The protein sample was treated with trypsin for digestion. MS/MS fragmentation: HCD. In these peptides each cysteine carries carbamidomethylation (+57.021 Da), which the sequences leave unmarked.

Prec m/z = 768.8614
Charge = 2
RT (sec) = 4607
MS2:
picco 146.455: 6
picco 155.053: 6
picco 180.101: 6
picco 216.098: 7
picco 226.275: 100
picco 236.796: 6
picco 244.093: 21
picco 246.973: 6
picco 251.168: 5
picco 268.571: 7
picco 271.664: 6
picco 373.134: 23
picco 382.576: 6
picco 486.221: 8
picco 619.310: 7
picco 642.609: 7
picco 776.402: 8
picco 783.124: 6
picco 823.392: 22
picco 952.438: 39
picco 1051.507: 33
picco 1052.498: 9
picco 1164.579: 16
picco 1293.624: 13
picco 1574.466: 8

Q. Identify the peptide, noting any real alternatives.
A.
- NEELVEGFSEEVR (prob. 0.99)

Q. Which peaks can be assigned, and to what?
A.
m/z 619.310: y5+
m/z 823.392: y7+
m/z 952.438: y8+
m/z 1051.507: y9+
m/z 1164.579: y10+
m/z 1293.624: y11+
m/z 244.093: b2+
m/z 373.134: b3+
m/z 486.221: b4+
m/z 216.098: a2+

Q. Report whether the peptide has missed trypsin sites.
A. None.

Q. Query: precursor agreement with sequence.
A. Referenced to the computed m/z of 768.8625, the error is -1.4 ppm.

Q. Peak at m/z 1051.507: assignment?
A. The identity of the m/z 1051.507 peak is y9+: the last 9 residues (VEGFSEEVR), charge 1+.

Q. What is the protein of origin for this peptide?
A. RRM domain-containing protein (CHLRE_09g395436v5, A0A2K3DEI3, Chlamydomonas reinhardtii), residues 171 to 183.